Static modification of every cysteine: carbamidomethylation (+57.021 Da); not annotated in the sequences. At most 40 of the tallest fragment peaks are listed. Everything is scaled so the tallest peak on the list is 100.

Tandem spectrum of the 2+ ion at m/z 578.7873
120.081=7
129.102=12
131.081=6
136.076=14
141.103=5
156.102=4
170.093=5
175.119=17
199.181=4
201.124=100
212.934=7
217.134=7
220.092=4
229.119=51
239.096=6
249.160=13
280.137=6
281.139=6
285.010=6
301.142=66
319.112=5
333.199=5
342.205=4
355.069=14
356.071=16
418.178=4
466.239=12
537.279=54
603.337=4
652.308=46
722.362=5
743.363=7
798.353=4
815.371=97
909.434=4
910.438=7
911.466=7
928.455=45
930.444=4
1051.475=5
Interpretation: DIIYDASFGR
Reliability: confident, 99%
PTMs: none
Molecular formula: C52H77N13O17
Monoisotopic mass: 1155.5560 Da
Explained intensity: 65%
Bonds covered: 6 of 9
Organism: Brucella abortus
Stretches of unproven order: D1-I2, S7-G9
Annotation:
120.081=7 (imm F)
129.102=12 (none)
131.081=6 (none)
136.076=14 (imm Y)
141.103=5 (none)
156.102=4 (none)
170.093=5 (none)
175.119=17 (y1)
199.181=4 (none)
201.124=100 (a2)
212.934=7 (none)
217.134=7 (none)
220.092=4 (none)
229.119=51 (b2)
239.096=6 (none)
249.160=13 (none)
280.137=6 (none)
281.139=6 (none)
285.010=6 (none)
301.142=66 (none)
319.112=5 (none)
333.199=5 (none)
342.205=4 (b3)
355.069=14 (none)
356.071=16 (none)
418.178=4 (none)
466.239=12 (y4)
537.279=54 (y5)
603.337=4 (none)
652.308=46 (y6)
722.362=5 (none)
743.363=7 (none)
798.353=4 (none)
815.371=97 (y7)
909.434=4 (none)
910.438=7 (y8-18)
911.466=7 (none)
928.455=45 (y8)
930.444=4 (none)
1051.475=5 (none)

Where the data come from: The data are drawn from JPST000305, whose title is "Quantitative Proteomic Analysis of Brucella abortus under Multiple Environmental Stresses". Sample: Brucella abortus. Digestion of the proteins employed trypsin. Instrument for these spectra: Q Exactive.